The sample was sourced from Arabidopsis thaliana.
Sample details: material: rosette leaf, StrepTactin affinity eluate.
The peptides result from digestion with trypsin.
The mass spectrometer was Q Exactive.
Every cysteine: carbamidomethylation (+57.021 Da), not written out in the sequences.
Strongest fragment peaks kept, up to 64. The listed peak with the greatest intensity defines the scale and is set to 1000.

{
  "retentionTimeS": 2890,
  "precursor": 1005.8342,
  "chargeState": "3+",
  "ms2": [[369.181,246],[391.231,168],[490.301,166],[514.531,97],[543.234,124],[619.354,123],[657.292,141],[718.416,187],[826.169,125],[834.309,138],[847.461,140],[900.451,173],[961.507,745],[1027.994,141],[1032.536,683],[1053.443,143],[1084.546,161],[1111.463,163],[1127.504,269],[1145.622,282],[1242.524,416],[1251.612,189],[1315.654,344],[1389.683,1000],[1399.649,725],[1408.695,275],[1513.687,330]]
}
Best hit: VTWLEDRPSGEENLDELANEVEVLMK - 99%
Elemental formula: C130H207N33O47S
Monoisotopic mass: 3014.4543 Da
Mass error: +8.8 ppm
Bond coverage: 13 of 25
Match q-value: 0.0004
Protein match: ATP-dependent protease La (LON) domain protein (LCP1, Q9FXH3)
Location: 168-193
Residues the ladder does not order: V1-R7, P8-S9, G10-E12, D15-E16, L24-K26
Peak identities:
y3 391.231
y4 490.301
y5 619.354
y6 718.416
y7 847.461
b7 900.451
y8 961.507
b18 2+ 1027.994
y9 1032.536
b9 1084.546
y10 1145.622
y12 1389.683
b12 1399.649
b13 1513.687